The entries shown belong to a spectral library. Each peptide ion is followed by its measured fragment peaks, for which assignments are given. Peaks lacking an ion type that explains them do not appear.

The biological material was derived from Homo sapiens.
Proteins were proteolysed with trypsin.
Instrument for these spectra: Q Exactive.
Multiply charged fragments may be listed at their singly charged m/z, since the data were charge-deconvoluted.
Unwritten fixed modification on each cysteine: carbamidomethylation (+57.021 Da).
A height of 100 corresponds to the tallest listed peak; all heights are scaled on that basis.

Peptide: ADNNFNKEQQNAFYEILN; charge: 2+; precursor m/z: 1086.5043
-----
#1 359.226 -> 3 = y3
#2 415.158 -> 2 = b4
#3 440.184 -> 2 = int FYE
#4 470.265 -> 2 = y4-H2O
#5 488.273 -> 5 = y4
#6 519.280 -> 2 = int YEIL
#7 562.227 -> 2 = b5
#8 651.337 -> 4 = y5
#9 780.396 -> 2 = y6-H2O
#10 933.415 -> 3 = b8
#11 963.934 -> 8 = b16++
#12 1111.550 -> 2 = y9
#13 1374.601 -> 7 = b12
#14 1521.664 -> 9 = b13
#15 1684.753 -> 3 = b14
#16 1785.782 -> 5 = a15
#17 1796.755 -> 6 = b15-NH3
#18 1813.779 -> 21 = b15
#19 2039.938 -> 17 = b17
#20 2172.005 -> 100 = precursor
-----
Posterior probability: 99%